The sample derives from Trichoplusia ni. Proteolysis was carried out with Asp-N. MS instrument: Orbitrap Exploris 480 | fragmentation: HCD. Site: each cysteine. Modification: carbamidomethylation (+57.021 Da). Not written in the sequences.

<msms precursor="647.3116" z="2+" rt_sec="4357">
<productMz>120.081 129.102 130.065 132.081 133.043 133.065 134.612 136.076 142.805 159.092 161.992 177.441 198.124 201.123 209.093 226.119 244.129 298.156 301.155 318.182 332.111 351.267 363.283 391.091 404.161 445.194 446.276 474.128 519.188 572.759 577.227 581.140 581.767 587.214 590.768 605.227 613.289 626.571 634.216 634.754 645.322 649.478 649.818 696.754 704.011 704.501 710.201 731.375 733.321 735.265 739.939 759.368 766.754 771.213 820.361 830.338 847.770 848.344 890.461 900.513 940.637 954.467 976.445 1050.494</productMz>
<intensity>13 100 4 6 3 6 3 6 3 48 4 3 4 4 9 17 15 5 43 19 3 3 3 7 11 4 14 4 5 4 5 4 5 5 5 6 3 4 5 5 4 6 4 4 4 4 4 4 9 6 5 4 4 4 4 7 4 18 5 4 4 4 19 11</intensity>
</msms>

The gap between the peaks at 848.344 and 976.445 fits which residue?
A difference of 128.101 is observed; it matches lysine (K), residue mass 128.095.

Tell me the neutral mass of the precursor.
(m/z − 1.00728) × 2 = 1292.609 Da.

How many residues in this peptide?
It has 10 residues.

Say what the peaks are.
  318.182 y2 +WL
  446.276 y3 +K
  890.461 y7
  1050.494 y8 +C
  244.129 b2 +DK
  404.161 b3 +C
  519.188 b4 +N[Deamidated]
  634.216 b5 +D
  735.265 b6 +T
  848.344 b7 +I
  976.445 b8 +K
  581.767 b9^2+ +W
  226.119 b2-H2O
  830.338 b7-H2O
  572.759 b9-H2O^2+
  332.111 internal N[Deamidated]DT
  391.091 internal CN[Deamidated]D
  445.194 internal N[Deamidated]DTI
  133.043 imm. C(cam)
  159.092 imm. W

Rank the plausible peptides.
DKCN[Deamidated]DTIKWL (98%)

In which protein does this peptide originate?
Heat shock 70 kDa protein cognate 4 (LOC113506423, A0A7E5WY23), residues 574 to 583; the same sequence is also encoded elsewhere (other genes: 2).